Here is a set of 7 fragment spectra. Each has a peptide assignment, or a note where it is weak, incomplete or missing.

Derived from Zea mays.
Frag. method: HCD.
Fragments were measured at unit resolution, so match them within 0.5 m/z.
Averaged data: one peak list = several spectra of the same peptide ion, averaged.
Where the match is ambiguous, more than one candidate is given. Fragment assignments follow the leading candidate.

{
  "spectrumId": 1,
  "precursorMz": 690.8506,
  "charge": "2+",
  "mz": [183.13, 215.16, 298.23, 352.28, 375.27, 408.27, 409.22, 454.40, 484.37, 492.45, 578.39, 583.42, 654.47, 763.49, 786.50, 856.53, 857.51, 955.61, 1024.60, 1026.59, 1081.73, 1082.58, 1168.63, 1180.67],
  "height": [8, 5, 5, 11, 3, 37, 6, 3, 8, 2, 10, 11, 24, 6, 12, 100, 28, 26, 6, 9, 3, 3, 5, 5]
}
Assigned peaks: 484.37 = y4, 583.42 = y5, 654.47 = y6, 856.53 = y8, 955.61 = y9, 1026.59 = y10, 1180.67 = y12, 352.28 = y3-NH3, 183.13 = b2-H2O, 408.27 = b5-H2O, 578.39 = b7-H2O, 1081.73 = a12, 857.51 = y8 iso1
ID: EAGPAVAMAVDPPR - very strong

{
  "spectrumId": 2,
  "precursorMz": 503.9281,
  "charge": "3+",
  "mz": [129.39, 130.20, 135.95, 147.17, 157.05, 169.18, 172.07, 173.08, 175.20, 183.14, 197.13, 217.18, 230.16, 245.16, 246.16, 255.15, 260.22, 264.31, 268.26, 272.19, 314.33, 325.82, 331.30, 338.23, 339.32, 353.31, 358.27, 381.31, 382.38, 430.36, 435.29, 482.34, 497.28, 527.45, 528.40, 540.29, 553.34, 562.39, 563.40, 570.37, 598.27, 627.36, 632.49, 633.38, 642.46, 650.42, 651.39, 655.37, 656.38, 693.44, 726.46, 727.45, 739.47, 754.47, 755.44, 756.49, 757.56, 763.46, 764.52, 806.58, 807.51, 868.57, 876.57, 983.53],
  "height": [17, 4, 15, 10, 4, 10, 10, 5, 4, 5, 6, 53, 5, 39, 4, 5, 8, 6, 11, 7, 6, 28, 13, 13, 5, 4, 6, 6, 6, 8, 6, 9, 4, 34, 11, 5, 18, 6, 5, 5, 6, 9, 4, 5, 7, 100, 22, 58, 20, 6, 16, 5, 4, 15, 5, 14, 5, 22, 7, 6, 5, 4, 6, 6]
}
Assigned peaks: 147.17 = y1, 260.22 = y2, 331.30 = y3, 430.36 = y4, 527.45 = y5, 264.31 = y5^2, 642.46 = y6, 756.49 = y7, 272.19 = b2, 435.29 = b3, 598.27 = b4, 655.37 = b5, 754.47 = b6, 868.57 = b7, 983.53 = b8, 739.47 = y7-NH3, 255.15 = b2-NH3, 570.37 = a4, 627.36 = a5, 726.46 = a6, 528.40 = y5 iso1, 656.38 = b5 iso1, 755.44 = b6 iso1, 757.56 = y7 iso1
ID: DRYYGVNDPVALK - very strong

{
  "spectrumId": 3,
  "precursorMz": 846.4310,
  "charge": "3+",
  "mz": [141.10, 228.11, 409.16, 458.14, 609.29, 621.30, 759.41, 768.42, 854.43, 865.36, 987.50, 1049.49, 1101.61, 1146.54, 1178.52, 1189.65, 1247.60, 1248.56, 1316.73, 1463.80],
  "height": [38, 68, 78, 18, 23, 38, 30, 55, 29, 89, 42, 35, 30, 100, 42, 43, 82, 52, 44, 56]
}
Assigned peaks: 409.16 = y3, 621.30 = y5, 768.42 = y6, 1146.54 = y10, 1247.60 = y11, 865.36 = b8, 1049.49 = b10, 759.41 = b15-H2O^2, 141.10 = a2, 1248.56 = y11 iso1
ID: APYPASFMLAQLTGSYAFVLFDK - strong

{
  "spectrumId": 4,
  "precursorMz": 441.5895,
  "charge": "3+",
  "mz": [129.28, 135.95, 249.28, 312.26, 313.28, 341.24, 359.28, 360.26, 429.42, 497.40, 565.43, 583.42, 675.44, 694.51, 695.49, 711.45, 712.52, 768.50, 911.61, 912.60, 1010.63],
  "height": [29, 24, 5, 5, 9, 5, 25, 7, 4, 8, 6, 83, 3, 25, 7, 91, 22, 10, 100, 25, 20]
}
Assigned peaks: 359.28 = y3, 583.42 = y5, 711.45 = y6, 911.61 = y8, 1010.63 = y9, 313.28 = b4, 341.24 = y3-H2O, 565.43 = y5-H2O, 694.51 = y6-NH3, 360.26 = y3 iso1, 695.49 = y6-NH3 iso1, 712.52 = y6 iso1, 912.60 = y8 iso1
ID: AAGLVSLQSHLAR - strong

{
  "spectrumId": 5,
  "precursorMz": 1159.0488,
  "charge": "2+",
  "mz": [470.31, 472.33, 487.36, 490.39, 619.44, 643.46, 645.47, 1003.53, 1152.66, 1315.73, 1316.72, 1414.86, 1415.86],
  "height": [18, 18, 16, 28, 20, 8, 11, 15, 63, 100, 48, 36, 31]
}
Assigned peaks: 490.39 = y4, 619.44 = y5, 1152.66 = y10, 1315.73 = y11, 1414.86 = y12, 472.33 = y4-H2O, 487.36 = a5, 1316.72 = y11 iso1, 1415.86 = y12 iso1
ID: DSQAIC[+57.0215]DLVYSLFVSEEVDK - strong

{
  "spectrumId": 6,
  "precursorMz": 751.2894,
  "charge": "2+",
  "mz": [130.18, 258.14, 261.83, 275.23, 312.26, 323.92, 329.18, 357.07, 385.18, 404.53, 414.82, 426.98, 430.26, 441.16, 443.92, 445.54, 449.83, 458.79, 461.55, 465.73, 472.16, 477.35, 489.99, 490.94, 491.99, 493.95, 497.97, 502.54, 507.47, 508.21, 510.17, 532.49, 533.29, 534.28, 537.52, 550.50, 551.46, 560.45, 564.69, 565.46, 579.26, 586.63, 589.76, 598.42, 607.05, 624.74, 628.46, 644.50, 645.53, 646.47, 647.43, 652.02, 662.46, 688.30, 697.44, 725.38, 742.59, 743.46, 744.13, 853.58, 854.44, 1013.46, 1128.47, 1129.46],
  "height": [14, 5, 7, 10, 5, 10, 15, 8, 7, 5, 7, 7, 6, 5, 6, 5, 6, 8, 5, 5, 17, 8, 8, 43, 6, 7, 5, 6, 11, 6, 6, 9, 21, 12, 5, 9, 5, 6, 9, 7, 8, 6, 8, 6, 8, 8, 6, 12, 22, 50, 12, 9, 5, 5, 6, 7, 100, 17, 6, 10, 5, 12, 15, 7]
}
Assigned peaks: 477.35 = y4, 853.58 = y7, 1013.46 = y8, 507.47 = y8^2, 1128.47 = y9, 564.69 = y9^2, 130.18 = y1-NH3, 258.14 = b2-NH3, 472.16 = b4-NH3, 275.23 = y2 or b2, 742.59 = parent-H2O^2, 854.44 = y7 iso1, 1129.46 = y9 iso1
ID: C[+57.0215]NVDC[+57.0215]TC[+57.0215]DSDKK - strong

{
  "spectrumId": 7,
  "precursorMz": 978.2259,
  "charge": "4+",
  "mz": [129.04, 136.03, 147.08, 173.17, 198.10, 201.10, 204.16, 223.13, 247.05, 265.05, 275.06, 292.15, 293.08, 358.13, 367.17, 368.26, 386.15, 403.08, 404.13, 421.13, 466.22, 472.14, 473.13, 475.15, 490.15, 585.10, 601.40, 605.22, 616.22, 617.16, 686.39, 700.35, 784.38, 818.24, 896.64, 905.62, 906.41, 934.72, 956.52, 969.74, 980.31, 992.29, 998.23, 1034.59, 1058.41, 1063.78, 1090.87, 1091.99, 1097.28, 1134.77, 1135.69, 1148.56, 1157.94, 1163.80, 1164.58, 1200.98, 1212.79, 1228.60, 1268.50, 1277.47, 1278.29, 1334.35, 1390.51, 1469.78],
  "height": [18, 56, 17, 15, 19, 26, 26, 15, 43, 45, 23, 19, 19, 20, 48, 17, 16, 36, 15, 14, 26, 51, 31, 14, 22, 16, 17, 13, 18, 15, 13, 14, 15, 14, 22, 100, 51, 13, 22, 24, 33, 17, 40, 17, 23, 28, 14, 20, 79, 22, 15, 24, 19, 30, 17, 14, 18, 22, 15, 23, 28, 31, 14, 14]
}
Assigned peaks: 147.08 = y1, 204.16 = y2, 367.17 = y3, 466.22 = y4, 905.62 = y17^2, 969.74 = y18^2, 998.23 = y19^2, 1277.47 = y23^2, 1334.35 = y24^2, 1390.51 = y25^2, 956.52 = y26^3, 1469.78 = y27^2, 980.31 = y27^3, 1034.59 = y28^3, 1063.78 = y29^3, 1097.28 = y30^3, 293.08 = b2, 421.13 = b3, 129.04 = y1-H2O, 896.64 = y17-H2O^2, 275.06 = b2-H2O, 403.08 = b3-H2O, 490.15 = b4-H2O, 265.05 = a2, 136.03 = imm Y, 368.26 = y3 iso1
ID: EYQSLTSYASLLEEN[+0.9840]WGKPPGHLNSDGENLLVYGK - moderate / EYQSLTSYASLLEENWGKPPGHLN[+0.9840]SDGENLLVYGK - very weak
These differ only in where the modification sits.